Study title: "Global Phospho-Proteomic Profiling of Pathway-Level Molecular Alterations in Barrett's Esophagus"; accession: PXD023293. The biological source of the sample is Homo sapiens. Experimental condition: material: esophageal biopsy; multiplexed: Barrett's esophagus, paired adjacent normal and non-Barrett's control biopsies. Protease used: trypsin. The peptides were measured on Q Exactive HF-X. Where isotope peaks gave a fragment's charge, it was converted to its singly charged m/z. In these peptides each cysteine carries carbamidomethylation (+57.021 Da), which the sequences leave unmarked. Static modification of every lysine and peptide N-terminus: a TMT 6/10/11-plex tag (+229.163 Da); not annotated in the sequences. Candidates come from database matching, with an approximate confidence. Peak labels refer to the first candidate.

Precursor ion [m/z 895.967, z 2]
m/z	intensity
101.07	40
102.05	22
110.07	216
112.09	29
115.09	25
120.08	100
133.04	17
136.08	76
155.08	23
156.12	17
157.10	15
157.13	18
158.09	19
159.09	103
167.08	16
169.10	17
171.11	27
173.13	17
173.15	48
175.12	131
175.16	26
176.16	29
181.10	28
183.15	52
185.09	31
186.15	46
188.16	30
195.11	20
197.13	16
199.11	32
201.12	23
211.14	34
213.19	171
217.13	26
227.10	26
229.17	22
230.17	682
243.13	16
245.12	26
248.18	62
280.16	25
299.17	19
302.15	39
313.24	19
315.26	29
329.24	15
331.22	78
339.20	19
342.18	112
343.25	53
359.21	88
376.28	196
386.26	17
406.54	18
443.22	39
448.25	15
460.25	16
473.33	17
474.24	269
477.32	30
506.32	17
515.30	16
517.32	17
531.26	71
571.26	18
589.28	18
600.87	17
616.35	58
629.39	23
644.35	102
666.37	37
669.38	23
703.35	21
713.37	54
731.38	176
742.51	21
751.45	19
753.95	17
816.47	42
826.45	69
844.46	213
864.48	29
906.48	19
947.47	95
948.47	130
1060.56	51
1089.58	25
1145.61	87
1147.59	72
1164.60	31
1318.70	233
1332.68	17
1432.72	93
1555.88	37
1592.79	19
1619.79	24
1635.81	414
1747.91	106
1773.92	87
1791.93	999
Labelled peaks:
y1 175.12
y4 460.25
y6 703.35
y8 947.47
y9 1060.56
y10 1147.59
b1 359.21
b2 474.24
b3 531.26
b4 644.35
b5 731.38
b6 844.46
b9 1145.61
b11 1432.72
y1-NH3 158.09
y2-NH3 245.12
y3-NH3 342.18
y4-NH3 443.22
b5-H2O 713.37
b6-H2O 826.45
a1 331.22
a4 616.35
a6 816.47
int. PFG 302.15
int. PFGWT 589.28
E immonium 102.05
R-NH3 immonium 112.09
F immonium 120.08
W immonium 159.09
tag ion 230.17
Peptide: EDGLSLPFGWTPSR, very strong, 99%
PTMs: only the fixed ones | Cleavages seen: 11 of 13 | Organism: Homo sapiens | Precursor neutral mass: 1789.919 Da | Specificity: one end was not made by the enzyme